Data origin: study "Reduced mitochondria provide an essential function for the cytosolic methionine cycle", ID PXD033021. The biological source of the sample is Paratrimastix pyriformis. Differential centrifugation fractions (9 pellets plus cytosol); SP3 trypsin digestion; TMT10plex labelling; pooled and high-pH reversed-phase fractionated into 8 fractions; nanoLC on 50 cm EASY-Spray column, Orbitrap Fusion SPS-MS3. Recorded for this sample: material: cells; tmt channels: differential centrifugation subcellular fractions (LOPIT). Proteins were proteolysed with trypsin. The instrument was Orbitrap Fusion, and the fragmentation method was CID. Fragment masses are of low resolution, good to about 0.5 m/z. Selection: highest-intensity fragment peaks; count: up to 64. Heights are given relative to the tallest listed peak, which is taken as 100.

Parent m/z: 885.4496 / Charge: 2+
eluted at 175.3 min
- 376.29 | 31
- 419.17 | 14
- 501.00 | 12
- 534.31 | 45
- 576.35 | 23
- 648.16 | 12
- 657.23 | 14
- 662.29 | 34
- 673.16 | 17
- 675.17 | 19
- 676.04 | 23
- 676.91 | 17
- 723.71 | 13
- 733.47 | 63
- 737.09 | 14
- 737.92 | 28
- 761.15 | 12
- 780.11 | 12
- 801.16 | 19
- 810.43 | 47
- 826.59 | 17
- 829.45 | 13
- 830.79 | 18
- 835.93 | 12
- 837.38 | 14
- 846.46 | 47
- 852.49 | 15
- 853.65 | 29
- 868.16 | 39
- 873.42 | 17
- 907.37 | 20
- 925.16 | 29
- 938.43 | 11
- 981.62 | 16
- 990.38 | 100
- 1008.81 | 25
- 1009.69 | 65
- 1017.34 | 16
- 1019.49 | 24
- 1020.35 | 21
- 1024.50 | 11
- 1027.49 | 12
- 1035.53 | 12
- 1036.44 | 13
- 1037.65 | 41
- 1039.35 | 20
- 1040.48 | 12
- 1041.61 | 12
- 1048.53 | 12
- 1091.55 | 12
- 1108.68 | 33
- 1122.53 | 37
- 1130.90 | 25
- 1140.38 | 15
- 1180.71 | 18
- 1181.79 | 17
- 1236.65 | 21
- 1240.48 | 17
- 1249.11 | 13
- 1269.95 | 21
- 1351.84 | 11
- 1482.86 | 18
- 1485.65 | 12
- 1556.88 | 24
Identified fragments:
y3 419.17
y4 534.31
b6 648.16
y5 662.29
y6 733.47
y7-NH3 829.45
y7 846.46
y8 1009.69
b9-H2O 1019.49
b9 1037.65
b10-NH3 1091.55
b10 1108.68
y9 1122.53
b11 1236.65
y10 1269.95
b12 1351.84
b13 1482.86
y12 1485.65
y13 1556.88
What it could be:
1. NVADTFLYLAQDMLR | 99%
Modifications: none
Elemental formula: C79H124N20O24S
Calculated mass: 1768.8818 Da
Explained intensity: 38%
Backbone bonds with an ion: 11 of 14
Source protein: Ras-related protein Rab-21 (PAPYR_3603, A0ABQ8UM07)
Taxon: Paratrimastix pyriformis
Observed mass: 1768.885 Da
Order not fixed by the main ion series: N1-V2, D4-T5, L14-R15